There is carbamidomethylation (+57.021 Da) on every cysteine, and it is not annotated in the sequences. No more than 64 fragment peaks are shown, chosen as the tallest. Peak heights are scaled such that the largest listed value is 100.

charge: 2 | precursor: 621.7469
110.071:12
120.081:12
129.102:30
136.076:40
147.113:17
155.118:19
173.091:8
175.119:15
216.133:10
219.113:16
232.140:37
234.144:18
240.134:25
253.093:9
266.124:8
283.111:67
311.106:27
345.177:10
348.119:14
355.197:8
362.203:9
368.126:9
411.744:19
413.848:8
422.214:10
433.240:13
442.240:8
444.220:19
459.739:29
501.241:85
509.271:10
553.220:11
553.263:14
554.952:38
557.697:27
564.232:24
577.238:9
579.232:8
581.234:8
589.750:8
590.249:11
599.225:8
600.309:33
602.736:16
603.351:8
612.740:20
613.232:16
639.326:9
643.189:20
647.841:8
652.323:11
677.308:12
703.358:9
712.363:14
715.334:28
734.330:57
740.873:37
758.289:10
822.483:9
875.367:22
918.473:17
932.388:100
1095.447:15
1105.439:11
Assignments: 175.119 = y1, 232.140 = y2, 444.220 = y4, 501.241 = y5, 600.309 = y6, 715.334 = y7, 875.367 = y8, 932.388 = y9, 1095.447 = y10, 311.106 = b2, 368.126 = b3, 643.189 = b5, 283.111 = a2, 589.750 = parent-CH4SO^2, 612.740 = parent-H2O^2, 613.232 = parent-NH3^2, 136.076 = imm Y, 590.249 = parent-CH4SO^2+i
Best candidate: M[Oxidation]YGCDVGPDGR [near certain, 99%]
Modifications: oxidation on M1
Formula: C49H75N15O19S2
Theoretical neutral mass: 1241.4805 Da
Cleavages seen: 9 of 10
Protein: HLA class I histocompatibility antigen, B alpha chain (HLA-B, P01889)
Residues: 122-132
Organism: Homo sapiens
Termini: one end was not made by the enzyme
Order not shown by the fragments: P8-D9

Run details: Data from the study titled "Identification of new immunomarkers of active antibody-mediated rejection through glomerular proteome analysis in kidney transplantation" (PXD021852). This sample is of Homo sapiens origin. Recorded for this sample: material: laser-microdissected glomeruli from FFPE kidney allograft biopsy. Protease used: trypsin. Recorded on Orbitrap Fusion Lumos.